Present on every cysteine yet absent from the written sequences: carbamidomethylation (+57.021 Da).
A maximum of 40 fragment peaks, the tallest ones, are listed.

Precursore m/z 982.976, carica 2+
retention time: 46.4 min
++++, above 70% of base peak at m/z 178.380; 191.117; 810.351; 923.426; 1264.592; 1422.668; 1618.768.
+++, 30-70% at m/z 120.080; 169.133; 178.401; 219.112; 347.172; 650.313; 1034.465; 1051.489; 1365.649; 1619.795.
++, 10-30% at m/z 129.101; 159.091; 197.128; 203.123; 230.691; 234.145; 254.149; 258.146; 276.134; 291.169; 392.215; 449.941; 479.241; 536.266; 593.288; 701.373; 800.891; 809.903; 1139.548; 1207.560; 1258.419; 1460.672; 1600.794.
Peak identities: 234.145 (y2 +SK), 291.169 (y3 +G), 392.215 (y4 +T), 479.241 (y5 +S), 536.266 (y6 +G), 593.288 (y7 +G), 650.313 (y8 +G), 810.351 (y9 +C), 923.426 (y10 +L), 1051.489 (y11 +Q), 1207.560 (y13 +GV), 1264.592 (y14 +G), 1365.649 (y15 +T), 1422.668 (y16 +G), 1618.768 (y18 +PV), 809.903 (y18²⁺), 219.112 (b2 +AF), 347.172 (b3 +Q), 701.373 (b7), 129.101 (y1-H2O), 1034.465 (y11-NH3), 1600.794 (y18-H2O), 800.891 (y18-H2O²⁺), 191.117 (a2), 169.133 (internal-PV-CO), 197.128 (internal-PV), 254.149 (internal-PVG), 258.146 (internal-VGT), 276.134 (internal-FQ), 120.080 (imm. F)
Peptide candidates: {"AFQPVGTGGVQLCGGGSTGSK": "very strong"}
Calculated monoisotopic mass: 1963.9422 Da | From protein: Corneodesmosin (CDSN, Q15517) | Peptide ends: one end was not made by the enzyme

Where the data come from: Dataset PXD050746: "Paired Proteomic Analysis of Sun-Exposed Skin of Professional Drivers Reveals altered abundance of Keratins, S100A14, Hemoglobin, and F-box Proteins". Sample origin: Homo sapiens. Experimental condition: material: facial skin (microdermabrasion sample). Proteolysis: trypsin. Instrument: Orbitrap Fusion Lumos; fragmentation: HCD.